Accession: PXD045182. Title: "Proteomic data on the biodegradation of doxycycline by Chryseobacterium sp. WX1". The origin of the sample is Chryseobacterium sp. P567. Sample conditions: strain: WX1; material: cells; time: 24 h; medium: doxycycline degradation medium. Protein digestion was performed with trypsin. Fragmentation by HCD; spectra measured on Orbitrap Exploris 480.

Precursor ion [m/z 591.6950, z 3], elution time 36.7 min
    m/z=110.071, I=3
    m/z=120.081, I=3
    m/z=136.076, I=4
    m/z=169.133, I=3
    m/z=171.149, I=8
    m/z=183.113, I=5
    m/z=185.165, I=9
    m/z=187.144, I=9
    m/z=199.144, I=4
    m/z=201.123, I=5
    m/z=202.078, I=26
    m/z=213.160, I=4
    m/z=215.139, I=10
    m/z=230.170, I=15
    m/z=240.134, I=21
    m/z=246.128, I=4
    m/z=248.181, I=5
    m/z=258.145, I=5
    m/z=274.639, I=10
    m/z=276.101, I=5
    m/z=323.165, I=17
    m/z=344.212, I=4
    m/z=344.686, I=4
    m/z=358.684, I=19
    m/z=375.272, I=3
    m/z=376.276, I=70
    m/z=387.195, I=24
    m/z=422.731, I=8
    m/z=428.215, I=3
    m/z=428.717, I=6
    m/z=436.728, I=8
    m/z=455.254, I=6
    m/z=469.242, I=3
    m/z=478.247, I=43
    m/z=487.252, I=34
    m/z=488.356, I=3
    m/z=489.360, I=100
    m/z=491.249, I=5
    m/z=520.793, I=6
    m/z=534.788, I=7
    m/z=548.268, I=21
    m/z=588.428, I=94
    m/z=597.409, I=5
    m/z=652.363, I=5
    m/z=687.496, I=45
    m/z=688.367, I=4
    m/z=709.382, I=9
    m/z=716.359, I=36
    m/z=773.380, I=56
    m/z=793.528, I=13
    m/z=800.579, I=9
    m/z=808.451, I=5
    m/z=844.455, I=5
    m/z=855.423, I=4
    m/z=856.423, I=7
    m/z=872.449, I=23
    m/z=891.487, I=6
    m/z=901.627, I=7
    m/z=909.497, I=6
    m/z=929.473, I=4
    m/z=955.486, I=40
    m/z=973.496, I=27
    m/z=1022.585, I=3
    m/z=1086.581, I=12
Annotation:
m/z 376.276: y1
m/z 489.360: y2
m/z 588.428: y3
m/z 687.496: y4
m/z 800.579: y5
m/z 901.627: y6
m/z 344.212: b1
m/z 491.249: b2
m/z 548.268: b3
m/z 716.359: b5
m/z 773.380: b6
m/z 872.449: b7
m/z 973.496: b8
m/z 1086.581: b9
m/z 652.363: b5-CH4SO
m/z 709.382: b6-CH4SO
m/z 808.451: b7-CH4SO
m/z 855.423: b7-NH3
m/z 909.497: b8-CH4SO
m/z 955.486: b8-H2O
m/z 1022.585: b9-CH4SO
m/z 688.367: a5
m/z 844.455: a7
m/z 171.149: int(VV-CO)
m/z 183.113: int(VT-H2O)
m/z 185.165: int(LV-CO)
m/z 187.144: int(TL-CO)
m/z 199.144: int(VV)
m/z 201.123: int(VT)
m/z 213.160: int(LV)
m/z 215.139: int(TL)
m/z 240.134: int(GVT-H2O)
m/z 258.145: int(GVT)
m/z 230.170: whole tag
Proposed sequence: (tmt)-NM(ox)GPAGVTLVVIK(tmt)
Confidence: firm
Modified residues: a TMT 6/10/11-plex tag on the N-terminus, oxidation on M2 and a TMT 6/10/11-plex tag on K13
Cleavages seen: 11 of 12
Source protein: Phosphoserine aminotransferase (serC, A0A1N7KM24)
Protein positions: 194-206
Order not shown by the fragments: P4-A5